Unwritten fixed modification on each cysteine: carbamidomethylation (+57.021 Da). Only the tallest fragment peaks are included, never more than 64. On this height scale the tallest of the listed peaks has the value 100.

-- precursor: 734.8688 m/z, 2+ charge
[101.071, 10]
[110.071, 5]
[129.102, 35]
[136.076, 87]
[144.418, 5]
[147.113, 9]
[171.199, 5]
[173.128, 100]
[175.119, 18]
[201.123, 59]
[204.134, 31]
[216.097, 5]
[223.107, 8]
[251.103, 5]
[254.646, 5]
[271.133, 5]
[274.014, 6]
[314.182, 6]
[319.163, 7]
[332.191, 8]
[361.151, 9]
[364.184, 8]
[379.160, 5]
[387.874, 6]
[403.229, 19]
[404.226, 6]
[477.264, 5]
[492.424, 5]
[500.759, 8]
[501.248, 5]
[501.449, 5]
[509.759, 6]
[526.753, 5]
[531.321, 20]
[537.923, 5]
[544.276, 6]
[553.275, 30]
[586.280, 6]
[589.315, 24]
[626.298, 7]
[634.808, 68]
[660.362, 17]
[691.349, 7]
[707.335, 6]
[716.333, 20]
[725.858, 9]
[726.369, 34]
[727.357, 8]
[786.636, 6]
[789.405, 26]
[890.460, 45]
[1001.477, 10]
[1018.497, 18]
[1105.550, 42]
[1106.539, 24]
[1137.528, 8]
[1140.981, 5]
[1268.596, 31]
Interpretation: SIYSQTEEKAQGK (almost certain, 99%)
Theoretical neutral mass: 1467.7205 Da | Explained intensity: 78% | Neutral mass: 1467.723 Da | Order not shown by the fragments: none
Fragment annotation: 101.071 (immonium Q), 129.102 (y1-H2O), 136.076 (immonium Y), 147.113 (y1), 173.128 (a2), 201.123 (b2), 204.134 (y2), 216.097 (internal-SQ), 223.107 (internal-YS-CO), 251.103 (internal-YS), 314.182 (y3-H2O), 332.191 (y3), 361.151 (internal-YSQ-H2O), 364.184 (b3), 379.160 (internal-YSQ), 403.229 (y4), 500.759 (y9-H2O²⁺), 501.248 (y9-NH3²⁺), 509.759 (y9²⁺), 531.321 (y5), 544.276 (y10-H2O²⁺), 553.275 (y10²⁺), 626.298 (y11-NH3²⁺), 634.808 (y11²⁺), 660.362 (y6), 691.349 (y12²⁺), 725.858 (precursor-H2O²⁺), 789.405 (y7), 890.460 (y8), 1001.477 (y9-NH3), 1018.497 (y9), 1105.550 (y10), 1137.528 (b10), 1268.596 (y11)

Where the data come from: Species: Homo sapiens. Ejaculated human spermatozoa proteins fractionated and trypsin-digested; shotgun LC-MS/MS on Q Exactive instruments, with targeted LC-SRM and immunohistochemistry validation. How were the ions fragmented? By HCD.